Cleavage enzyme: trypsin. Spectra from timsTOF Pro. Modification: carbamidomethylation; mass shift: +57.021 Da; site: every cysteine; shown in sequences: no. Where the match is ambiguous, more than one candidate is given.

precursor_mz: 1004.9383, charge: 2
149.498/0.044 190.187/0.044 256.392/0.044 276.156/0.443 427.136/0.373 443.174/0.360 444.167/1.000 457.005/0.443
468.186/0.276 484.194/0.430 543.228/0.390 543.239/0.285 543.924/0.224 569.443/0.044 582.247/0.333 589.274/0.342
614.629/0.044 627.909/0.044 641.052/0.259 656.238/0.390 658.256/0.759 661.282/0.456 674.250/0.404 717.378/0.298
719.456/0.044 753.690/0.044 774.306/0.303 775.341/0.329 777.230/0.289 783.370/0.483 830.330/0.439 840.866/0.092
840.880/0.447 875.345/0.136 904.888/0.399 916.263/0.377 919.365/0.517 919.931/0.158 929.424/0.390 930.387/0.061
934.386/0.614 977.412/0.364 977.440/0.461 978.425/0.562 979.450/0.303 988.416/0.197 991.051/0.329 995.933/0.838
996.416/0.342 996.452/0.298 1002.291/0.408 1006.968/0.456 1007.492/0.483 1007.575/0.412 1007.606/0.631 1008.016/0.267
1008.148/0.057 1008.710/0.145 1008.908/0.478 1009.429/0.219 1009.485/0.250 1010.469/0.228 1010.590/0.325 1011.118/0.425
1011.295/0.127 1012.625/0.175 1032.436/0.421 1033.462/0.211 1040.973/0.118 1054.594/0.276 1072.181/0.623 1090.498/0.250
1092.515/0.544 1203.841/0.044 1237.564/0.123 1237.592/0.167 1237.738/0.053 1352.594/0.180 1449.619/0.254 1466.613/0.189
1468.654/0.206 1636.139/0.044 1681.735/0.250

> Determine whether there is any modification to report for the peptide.
Nope.

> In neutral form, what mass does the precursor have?
M = (m/z − 1.00728) × 2 = 2007.862 Da.

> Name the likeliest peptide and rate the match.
{"AEQDVDNFLAENHSYEK": "99%"}

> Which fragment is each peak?
ion	m/z
y2	276.156
y8	977.440
y9	1090.498
y10	1237.592
y13 2+	783.370
y14 2+	840.880
b4	444.167
b5	543.239
b6	658.256
b8	919.365
y12-NH3	1449.619
b13-NH3	1466.613
precursor-H2O 2+	995.933
precursor-NH3 2+	996.452
int. ENHS	468.186